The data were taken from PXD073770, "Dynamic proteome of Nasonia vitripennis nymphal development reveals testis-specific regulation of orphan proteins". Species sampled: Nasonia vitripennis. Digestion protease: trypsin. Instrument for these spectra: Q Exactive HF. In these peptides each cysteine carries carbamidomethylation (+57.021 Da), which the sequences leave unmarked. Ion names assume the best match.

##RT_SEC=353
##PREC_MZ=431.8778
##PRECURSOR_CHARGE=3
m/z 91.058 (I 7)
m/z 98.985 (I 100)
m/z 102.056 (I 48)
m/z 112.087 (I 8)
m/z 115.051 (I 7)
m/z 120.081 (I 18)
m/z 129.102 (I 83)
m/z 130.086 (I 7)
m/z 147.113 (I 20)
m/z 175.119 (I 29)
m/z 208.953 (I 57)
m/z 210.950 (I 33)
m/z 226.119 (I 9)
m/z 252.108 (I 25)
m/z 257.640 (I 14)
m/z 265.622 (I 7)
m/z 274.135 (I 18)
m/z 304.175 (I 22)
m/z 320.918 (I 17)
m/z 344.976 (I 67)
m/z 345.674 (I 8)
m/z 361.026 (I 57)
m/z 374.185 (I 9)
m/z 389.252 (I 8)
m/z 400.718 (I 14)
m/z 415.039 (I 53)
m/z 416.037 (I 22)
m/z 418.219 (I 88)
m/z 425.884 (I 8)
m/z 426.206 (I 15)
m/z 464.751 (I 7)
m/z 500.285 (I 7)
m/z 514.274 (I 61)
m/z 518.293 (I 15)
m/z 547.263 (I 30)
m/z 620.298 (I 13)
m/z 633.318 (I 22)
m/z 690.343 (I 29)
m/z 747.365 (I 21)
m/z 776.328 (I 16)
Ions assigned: 147.113 y1; 389.252 y3; 518.293 y4; 633.318 y5; 690.343 y6; 345.674 y6++; 747.365 y7; 374.185 y7++; 304.175 b2; 418.219 b3; 547.263 b4; 274.135 b4++; 776.328 b7; 129.102 y1-H2O; 130.086 y1-NH3; 500.285 y4-H2O; 265.622 b4-NH3++; 426.206 precursor-NH3+++; 102.056 Imm-E; 112.087 Imm-R-NH3; 120.081 Imm-F
Call: RFNEGGDENKK - very high, 99%
Calculated mass: 1292.6109 Da
Explained intensity: 45%
Cleavages seen: 8 of 10
Taxon: Nasonia vitripennis
Neutral mass: 1292.612 Da
Residues the ladder does not order: R1-F2, N9-K10